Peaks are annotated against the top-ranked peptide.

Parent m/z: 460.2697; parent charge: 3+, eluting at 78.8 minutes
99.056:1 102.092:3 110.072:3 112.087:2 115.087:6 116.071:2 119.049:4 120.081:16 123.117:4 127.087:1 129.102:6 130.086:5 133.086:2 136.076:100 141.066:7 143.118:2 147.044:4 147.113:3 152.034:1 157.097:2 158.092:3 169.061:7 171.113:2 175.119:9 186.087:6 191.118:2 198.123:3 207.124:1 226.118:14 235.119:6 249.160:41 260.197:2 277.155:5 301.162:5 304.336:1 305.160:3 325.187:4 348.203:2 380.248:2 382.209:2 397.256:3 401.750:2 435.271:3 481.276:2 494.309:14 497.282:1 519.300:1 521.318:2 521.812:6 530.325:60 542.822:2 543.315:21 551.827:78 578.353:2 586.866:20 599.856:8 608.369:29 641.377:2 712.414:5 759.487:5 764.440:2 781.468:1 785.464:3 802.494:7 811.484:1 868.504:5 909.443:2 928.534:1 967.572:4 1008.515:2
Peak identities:
112.087 imm(R-NH3)
120.081 imm(F)
136.076 imm(Y)
143.118 internal-LG-CO
158.092 y1-NH3
171.113 internal-LG
175.119 y1
249.160 a2
277.155 b2
301.162 internal-GSR
305.160 y2-NH3
401.750 y6^2+
435.271 y3
542.822 y9-H2O^2+
543.315 y9-NH3^2+
551.827 y9^2+
599.856 y10-NH3^2+
608.369 y10^2+
785.464 y6-NH3
802.494 y6
Ranked matches:
1) YLGSRPVK[Carbamyl]LFR [fairly confident, 85%]
PTMs: carbamylation on K8
Calculated monoisotopic mass: 1377.7881 Da
Error: -0.6 ppm
Bonds covered: 5 of 10
Organism: Homo sapiens
Measured neutral mass: 1377.787 Da

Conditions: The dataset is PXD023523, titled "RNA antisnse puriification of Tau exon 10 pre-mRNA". The biological source of the sample is Homo sapiens. Experimental condition: strain: SH-SY5Y; material: cells; genotype: stably expressing Tau minigene; treatment: GAPDH mRNA probe pull-down (control); extract: RNA antisense purification after UV crosslinking. The protease used was trypsin. Instrument and fragmentation method: Q Exactive HF, HCD.